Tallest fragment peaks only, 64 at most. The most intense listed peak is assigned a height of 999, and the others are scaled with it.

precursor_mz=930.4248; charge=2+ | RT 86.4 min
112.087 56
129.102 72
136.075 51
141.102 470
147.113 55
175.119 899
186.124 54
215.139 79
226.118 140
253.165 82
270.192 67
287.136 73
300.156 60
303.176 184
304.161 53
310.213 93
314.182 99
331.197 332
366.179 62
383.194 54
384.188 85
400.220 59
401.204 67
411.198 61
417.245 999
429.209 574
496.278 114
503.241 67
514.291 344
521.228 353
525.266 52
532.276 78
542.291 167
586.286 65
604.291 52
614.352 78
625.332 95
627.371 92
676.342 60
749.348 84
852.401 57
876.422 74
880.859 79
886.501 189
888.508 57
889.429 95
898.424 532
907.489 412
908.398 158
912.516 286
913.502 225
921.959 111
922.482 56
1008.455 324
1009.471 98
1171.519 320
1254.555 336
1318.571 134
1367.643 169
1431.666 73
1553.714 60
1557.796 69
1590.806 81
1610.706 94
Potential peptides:
1. K(+57.02)GADIM(+15.99)YTGTLDC(+57.02)WR (60%)
2. (+57.02)-KGADIM(+15.99)YTGTLDC(+57.02)WR (10%)
3. other (30%)
The site of the modification is ambiguous.
Annotation for the leading candidate:
175.119,y1
521.228,y3
1008.455,y8
1171.519,y9
314.182,b3
429.209,b4
542.291,b5
1254.555,y10-CH4SO
1367.643,y11-CH4SO
226.118,b2-NH3
411.198,b4-H2O
525.266,b5-NH3
625.332,b6-CH4SO
604.291,b11-NH3++
898.424,precursor-CH4SO++
300.156,internal ADI
112.087,Imm-R-NH3
136.075,Imm-Y

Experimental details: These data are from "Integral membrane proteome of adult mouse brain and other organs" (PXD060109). The sample was sourced from Mus musculus. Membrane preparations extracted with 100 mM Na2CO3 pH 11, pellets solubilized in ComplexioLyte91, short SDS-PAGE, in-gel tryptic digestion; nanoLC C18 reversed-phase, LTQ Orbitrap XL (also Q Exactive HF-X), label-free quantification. Digestion enzyme: trypsin.